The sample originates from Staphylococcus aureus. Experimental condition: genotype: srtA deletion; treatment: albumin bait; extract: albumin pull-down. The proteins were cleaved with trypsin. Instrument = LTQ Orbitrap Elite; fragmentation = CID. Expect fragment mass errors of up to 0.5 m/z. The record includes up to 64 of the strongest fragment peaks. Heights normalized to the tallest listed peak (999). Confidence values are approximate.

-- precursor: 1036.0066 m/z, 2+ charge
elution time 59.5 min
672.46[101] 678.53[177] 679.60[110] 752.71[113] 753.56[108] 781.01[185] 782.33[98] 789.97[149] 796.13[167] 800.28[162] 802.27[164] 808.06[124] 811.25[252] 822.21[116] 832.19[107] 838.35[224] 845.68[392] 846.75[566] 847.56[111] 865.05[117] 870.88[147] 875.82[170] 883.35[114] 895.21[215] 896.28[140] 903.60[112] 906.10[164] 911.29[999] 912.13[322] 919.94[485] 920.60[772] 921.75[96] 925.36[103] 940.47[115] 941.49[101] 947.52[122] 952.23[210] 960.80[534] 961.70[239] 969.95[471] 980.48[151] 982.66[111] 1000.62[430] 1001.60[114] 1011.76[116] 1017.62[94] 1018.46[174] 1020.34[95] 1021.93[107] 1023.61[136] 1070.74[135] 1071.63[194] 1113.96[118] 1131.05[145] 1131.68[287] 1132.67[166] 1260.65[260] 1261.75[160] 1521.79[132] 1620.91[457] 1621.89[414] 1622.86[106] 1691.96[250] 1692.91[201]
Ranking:
1. ATEEQLKTVMENFVAFVD: 0.99
PTMs: none
Elemental formula: C92H143N21O31S
Mass error: +0.3 ppm
Intensity explained: 29%
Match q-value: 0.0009
Protein: Albumin (ALB, P02769)
Position in protein: 562-579
Protein's organism: Bos taurus
Termini: one end was not made by the enzyme
Identified fragments: b6 (672.46) | b15^2 (846.75) | y8 (940.47) | b9-H2O (982.66) | b9 (1000.62) | b9 M+1 (1001.60) | y9 (1071.63) | b10 (1131.68) | b10 M+1 (1132.67) | b11 (1260.65) | b11 M+1 (1261.75) | b13 (1521.79) | b14 (1620.91) | b14 M+1 (1621.89) | b15 (1691.96) | b15 M+1 (1692.91)